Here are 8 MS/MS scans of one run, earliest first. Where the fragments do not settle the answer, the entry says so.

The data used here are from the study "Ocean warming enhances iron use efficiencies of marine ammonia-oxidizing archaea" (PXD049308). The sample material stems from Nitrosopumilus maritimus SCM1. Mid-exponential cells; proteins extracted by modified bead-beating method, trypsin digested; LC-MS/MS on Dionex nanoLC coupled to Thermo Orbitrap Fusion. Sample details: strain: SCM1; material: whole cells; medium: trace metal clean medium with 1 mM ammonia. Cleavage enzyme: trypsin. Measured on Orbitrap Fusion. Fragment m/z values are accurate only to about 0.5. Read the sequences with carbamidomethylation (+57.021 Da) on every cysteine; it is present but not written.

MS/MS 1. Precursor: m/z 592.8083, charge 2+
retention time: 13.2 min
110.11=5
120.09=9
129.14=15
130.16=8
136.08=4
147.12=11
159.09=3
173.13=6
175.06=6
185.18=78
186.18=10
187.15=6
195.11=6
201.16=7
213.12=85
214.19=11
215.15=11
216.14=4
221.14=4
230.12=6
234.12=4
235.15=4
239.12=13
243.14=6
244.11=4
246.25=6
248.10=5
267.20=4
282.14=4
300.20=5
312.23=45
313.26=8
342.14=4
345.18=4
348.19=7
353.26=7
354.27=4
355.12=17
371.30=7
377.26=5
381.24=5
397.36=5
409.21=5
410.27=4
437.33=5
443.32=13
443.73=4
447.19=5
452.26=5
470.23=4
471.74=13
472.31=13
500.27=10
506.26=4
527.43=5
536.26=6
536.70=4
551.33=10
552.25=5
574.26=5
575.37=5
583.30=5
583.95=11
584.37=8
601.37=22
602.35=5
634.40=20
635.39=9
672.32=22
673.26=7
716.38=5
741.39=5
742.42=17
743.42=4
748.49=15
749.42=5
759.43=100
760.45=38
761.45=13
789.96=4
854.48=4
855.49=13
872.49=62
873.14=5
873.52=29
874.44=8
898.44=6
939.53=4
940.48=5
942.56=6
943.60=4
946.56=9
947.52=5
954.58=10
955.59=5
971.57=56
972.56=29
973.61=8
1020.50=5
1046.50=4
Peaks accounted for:
ion	m/z
y1	147.12
y2	246.25
y6	634.40
y7	748.49
y8²⁺	443.32
y9	942.56
y9²⁺	471.74
b2	243.14
b3	300.20
b4	437.33
b5	551.33
b9	939.53
y1-H2O	129.14
b3-H2O	282.14
b10-H2O	1020.50
a4	409.21
p-H2O²⁺	583.95
imm(H)	110.11
imm(F)	120.09
y6 isotope	635.39
y7 isotope	749.42
y9 isotope	943.60
Possible peptides: {"LEGHNPFGSVK": 0.90}
Intensity explained: 16%
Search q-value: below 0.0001
Neutral mass: 1183.602 Da
Stretches of unproven order: L1-E2, P6-S9

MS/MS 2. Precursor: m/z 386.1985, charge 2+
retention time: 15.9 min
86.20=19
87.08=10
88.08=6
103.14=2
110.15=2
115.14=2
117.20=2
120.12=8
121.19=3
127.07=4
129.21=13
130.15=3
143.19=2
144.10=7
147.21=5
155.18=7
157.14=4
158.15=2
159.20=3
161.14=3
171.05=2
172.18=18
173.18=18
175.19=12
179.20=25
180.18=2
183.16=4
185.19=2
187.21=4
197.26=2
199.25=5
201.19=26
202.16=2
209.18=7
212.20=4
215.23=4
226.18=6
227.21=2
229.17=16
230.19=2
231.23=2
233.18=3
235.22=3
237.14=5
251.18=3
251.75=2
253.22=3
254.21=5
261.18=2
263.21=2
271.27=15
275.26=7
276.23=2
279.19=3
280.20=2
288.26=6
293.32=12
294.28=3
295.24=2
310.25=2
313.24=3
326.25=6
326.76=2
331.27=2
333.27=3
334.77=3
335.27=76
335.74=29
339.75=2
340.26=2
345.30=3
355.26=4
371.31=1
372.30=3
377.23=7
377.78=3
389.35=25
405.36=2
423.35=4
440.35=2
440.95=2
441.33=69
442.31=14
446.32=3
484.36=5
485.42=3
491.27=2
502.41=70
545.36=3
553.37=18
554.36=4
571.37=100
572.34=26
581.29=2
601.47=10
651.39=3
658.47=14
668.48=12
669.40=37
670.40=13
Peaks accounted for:
ion	m/z
b2	175.19
b3	288.26
y1-H2O	129.21
b2-H2O	157.14
imm(L/I)	86.20
Possible peptides: {"SSLSYSK": 0.75}
Neutral mass: 770.382 Da

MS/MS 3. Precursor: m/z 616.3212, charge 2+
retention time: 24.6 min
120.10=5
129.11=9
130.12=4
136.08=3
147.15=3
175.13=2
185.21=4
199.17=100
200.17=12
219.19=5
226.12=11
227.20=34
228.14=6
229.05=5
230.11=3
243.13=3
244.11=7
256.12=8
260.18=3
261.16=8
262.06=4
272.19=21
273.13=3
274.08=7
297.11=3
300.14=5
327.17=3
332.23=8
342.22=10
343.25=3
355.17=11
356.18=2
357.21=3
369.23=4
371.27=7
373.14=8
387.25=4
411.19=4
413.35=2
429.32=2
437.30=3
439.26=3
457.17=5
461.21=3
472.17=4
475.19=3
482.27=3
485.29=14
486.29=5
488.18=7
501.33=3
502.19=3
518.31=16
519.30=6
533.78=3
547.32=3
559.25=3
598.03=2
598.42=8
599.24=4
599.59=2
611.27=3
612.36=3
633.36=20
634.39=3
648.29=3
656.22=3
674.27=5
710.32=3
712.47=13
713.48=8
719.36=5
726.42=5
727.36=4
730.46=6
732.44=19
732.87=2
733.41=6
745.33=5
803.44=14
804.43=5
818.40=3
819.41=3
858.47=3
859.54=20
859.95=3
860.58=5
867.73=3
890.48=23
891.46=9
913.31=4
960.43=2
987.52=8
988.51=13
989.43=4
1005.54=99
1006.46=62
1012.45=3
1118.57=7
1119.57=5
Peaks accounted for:
ion	m/z
y1	147.15
y2	261.16
y3	332.23
y4	518.31
y5	633.36
y6	732.44
y7	803.44
y8	890.48
y9	1005.54
y10	1118.57
b2	227.20
b3	342.22
b4	429.32
y1-H2O	129.11
y2-H2O	243.13
y4-NH3	501.33
y9-H2O	987.52
y9-NH3	988.51
b4-H2O	411.19
b5-H2O	482.27
a2	199.17
y4 isotope	519.30
y5 isotope	634.39
y7 isotope	804.43
y8 isotope	891.46
y9-NH3 isotope	989.43
y9 isotope	1006.46
y10 isotope	1119.57
Possible peptides: {"LIDSAVDWANK": 0.99}
Intensity explained: 58%
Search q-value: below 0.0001
Neutral mass: 1230.628 Da
Stretches of unproven order: none

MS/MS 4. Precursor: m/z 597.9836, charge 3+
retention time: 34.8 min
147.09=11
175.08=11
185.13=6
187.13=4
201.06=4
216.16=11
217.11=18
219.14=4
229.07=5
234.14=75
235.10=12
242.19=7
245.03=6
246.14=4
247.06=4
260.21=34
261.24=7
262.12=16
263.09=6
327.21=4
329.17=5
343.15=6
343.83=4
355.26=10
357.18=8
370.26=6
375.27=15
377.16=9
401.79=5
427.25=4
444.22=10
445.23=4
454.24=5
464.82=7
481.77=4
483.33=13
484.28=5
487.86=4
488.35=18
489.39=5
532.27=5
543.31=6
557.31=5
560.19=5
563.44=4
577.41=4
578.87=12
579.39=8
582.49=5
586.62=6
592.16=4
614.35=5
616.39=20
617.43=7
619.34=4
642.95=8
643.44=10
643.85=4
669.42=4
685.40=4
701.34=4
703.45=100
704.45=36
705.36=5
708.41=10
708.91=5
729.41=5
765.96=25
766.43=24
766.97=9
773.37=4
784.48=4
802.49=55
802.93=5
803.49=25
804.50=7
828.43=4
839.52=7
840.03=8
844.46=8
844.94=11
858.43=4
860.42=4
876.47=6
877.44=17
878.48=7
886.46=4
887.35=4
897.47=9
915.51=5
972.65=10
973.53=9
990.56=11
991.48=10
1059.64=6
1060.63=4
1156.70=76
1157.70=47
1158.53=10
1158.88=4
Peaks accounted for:
ion	m/z
y1	147.09
y2	260.21
y3	375.27
y4	488.35
y5	616.39
y6	703.45
y7	802.49
y8	915.51
y9	972.65
y10	1059.64
y11	1156.70
y11²⁺	578.87
y12²⁺	642.95
y13²⁺	708.41
y14²⁺	765.96
y15²⁺	839.52
b2	262.12
b3	377.16
b8	877.44
b9	990.56
y2-H2O	242.19
y3-H2O	357.18
y6-H2O	685.40
y7-H2O	784.48
b5-NH3	619.34
a2	234.14
y4 isotope	489.39
y5 isotope	617.43
y6 isotope	704.45
b8 isotope	878.48
y10 isotope	1060.63
y11 isotope	1157.70
Possible peptides: {"NFDMKPSGIVSQLDLK": 0.99}
Intensity explained: 60%
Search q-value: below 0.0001
Neutral mass: 1790.929 Da
Stretches of unproven order: none

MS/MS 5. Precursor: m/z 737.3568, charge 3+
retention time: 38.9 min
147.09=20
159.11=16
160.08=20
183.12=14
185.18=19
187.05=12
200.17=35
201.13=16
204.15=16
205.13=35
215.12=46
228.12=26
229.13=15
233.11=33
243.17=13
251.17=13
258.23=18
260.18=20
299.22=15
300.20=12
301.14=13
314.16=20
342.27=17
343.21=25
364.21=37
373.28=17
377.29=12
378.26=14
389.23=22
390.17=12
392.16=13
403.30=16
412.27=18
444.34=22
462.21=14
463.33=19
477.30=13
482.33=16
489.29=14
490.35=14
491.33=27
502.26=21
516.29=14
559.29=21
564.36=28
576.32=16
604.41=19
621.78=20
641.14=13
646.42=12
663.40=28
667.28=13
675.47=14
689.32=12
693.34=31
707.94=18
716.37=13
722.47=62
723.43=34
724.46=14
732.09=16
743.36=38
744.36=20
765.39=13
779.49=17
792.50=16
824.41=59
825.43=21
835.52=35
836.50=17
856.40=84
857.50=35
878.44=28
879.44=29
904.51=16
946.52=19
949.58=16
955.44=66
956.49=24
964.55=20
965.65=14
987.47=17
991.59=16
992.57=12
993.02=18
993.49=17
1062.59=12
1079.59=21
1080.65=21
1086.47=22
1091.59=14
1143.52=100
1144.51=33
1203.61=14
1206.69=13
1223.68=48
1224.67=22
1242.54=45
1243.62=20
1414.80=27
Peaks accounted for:
ion	m/z
y1	147.09
y2	260.18
y3	373.28
y4	444.34
y5	559.29
y6	722.47
y7	835.52
y8	964.55
y9	1079.59
y11	1223.68
b8	743.36
b9	856.40
b10	987.47
y2-NH3	243.17
y8-H2O	946.52
y9-NH3	1062.59
y6 isotope	723.43
b8 isotope	744.36
y7 isotope	836.50
b9 isotope	857.50
y8 isotope	965.65
y11 isotope	1224.67
Possible peptides: {"AAM[+15.9949]SHTGALMGSDEIYDALLK": 0.98}
Intensity explained: 27%
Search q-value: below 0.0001
Neutral mass: 2209.049 Da
Stretches of unproven order: A1-A8, G11-S12

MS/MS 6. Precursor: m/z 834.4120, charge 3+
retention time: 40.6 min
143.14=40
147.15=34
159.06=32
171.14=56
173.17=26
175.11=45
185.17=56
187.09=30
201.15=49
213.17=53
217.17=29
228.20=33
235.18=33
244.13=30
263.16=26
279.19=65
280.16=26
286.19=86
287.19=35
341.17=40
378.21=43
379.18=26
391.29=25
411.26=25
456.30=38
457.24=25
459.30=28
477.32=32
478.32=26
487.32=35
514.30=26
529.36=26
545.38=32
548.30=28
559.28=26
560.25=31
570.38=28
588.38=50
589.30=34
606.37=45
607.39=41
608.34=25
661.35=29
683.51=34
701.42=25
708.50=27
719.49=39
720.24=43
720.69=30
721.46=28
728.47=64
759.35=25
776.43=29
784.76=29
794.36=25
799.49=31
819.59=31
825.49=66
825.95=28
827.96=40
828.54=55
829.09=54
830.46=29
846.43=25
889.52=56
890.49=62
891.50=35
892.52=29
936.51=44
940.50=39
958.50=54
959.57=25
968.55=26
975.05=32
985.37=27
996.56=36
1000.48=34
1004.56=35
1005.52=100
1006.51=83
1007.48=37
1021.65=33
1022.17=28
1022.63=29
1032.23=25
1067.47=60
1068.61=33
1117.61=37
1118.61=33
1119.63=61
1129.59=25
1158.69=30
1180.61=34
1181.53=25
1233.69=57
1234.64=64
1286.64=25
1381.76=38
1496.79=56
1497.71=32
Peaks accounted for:
ion	m/z
y1	175.11
y3	411.26
y6	728.47
y8	940.50
y17²⁺	975.05
b2	213.17
b7-NH3	708.50
b9-H2O	985.37
a2	185.17
y11 or b12	1286.64
p-H2O³⁺	828.54
Possible peptides: {"IVVQIDGDYIVACDPDPGYVHR": 0.90}
Intensity explained: 12%
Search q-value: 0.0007
Neutral mass: 2500.214 Da
Stretches of unproven order: I1-V2, V3-I5, D6-D14, P15-D16, P17-Y19, V20-H21

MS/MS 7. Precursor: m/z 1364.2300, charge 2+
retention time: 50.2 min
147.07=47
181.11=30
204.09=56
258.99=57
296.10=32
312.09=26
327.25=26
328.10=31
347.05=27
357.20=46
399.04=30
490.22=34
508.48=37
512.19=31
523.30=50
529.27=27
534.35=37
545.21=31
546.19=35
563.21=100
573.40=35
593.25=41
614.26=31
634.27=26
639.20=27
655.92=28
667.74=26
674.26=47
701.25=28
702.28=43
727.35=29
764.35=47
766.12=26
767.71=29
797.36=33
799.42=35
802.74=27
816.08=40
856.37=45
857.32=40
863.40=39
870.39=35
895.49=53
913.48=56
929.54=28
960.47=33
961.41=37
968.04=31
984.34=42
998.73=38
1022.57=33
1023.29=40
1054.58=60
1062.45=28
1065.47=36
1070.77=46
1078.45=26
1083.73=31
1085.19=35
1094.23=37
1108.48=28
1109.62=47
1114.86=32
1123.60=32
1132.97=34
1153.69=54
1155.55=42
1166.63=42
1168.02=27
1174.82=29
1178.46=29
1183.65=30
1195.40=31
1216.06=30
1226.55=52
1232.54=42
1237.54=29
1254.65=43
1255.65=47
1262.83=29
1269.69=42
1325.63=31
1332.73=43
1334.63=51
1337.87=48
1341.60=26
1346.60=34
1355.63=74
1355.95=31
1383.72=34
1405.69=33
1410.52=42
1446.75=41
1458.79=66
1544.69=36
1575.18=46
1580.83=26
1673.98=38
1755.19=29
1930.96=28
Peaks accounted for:
ion	m/z
y1	147.07
y9	960.47
y12	1269.69
y15	1544.69
y16	1673.98
y18²⁺	929.54
b3	357.20
b8	870.39
b10	1054.58
b11	1183.65
b12	1254.65
b14	1458.79
b6-NH3	639.20
b11-NH3	1166.63
b12-NH3	1237.54
y7-NH3 or a7	727.35
Possible peptides: {"KLDELGVDAIEAGFPVISEGELQAVK": 0.90}
Intensity explained: 17%
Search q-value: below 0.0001
Neutral mass: 2726.445 Da
Stretches of unproven order: K1-D3, E4-D8, A9-I10, G13-F14, P15-I17, S18-V25

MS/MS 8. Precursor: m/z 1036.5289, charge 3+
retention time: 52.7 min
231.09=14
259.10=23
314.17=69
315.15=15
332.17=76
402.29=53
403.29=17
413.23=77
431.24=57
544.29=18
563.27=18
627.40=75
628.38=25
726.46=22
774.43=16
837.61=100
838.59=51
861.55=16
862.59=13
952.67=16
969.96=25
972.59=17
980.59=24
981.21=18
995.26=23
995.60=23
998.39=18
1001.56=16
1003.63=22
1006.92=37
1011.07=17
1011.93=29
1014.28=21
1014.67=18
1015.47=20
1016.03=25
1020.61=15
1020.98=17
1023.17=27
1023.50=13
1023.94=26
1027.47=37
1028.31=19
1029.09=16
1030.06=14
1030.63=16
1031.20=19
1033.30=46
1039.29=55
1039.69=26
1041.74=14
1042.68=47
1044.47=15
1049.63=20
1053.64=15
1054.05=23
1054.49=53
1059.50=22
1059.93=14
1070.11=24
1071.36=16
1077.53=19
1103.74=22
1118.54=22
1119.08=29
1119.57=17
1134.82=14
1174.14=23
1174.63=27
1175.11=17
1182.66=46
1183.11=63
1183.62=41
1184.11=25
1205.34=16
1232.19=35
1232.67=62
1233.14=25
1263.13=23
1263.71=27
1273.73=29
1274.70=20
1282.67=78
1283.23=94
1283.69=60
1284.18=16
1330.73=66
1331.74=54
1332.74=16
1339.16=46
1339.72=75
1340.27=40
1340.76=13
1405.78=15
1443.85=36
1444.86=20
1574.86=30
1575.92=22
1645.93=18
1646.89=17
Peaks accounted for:
ion	m/z
y4	402.29
y6	627.40
y8	837.61
y9	952.67
y10	1053.64
y12	1273.73
y13	1330.73
y14	1443.85
y15	1574.86
y16	1645.93
y19²⁺	980.59
y20²⁺	1054.49
y21²⁺	1118.54
y22²⁺	1182.66
y23²⁺	1232.19
y24²⁺	1282.67
y25²⁺	1339.16
b2	231.09
b3	332.17
b4	431.24
b5	544.29
b9	1001.56
b4-H2O	413.23
b7-H2O	726.46
b3-H2O or y6²⁺	314.17
p-H2O³⁺	1030.63
y4 isotope	403.29
y6 isotope	628.38
y8 isotope	838.59
y12 isotope	1274.70
y13 isotope	1331.74
y14 isotope	1444.86
y15 isotope	1575.92
y16 isotope	1646.89
Possible peptides: {"DDTVLTVQEFSNLAMLGGYTDPLPKPGTK": 0.99}
Intensity explained: 44%
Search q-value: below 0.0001
Neutral mass: 3106.565 Da
Stretches of unproven order: S11-L13, G18-Y19, P22-L23, P24-K25, P26-K29